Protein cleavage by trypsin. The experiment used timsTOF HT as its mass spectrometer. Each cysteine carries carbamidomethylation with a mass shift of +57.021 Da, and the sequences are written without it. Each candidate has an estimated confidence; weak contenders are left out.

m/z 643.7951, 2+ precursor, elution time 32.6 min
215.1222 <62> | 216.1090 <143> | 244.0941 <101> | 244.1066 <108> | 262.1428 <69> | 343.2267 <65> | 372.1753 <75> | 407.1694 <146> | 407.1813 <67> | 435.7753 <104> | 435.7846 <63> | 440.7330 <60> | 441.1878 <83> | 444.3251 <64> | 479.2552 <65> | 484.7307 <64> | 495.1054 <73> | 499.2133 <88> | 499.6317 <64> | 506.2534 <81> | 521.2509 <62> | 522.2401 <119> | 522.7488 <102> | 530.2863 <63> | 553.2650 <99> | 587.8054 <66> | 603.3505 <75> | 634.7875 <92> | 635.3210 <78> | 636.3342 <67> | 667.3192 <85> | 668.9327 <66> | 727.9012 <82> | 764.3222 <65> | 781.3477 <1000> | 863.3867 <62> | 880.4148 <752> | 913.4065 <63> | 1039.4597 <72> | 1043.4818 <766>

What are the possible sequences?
{"GWYVNNYQDK": "99%"}

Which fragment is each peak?
216.1090,a2
244.0941,internal QD
244.1066,b2
262.1428,y2
407.1694,b3
522.2401,y8++
553.2650,y4
634.7875,p-H2O++
764.3222,y6-NH3
781.3477,y6
863.3867,y7-NH3
880.4148,y7
1043.4818,y8

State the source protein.
Chromosome partition protein Smc (NEF87_002809, A0ABY6HSN6), residues 217 to 226.

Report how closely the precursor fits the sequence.
The m/z should be 643.7937 in theory, so the error is +2.2 ppm.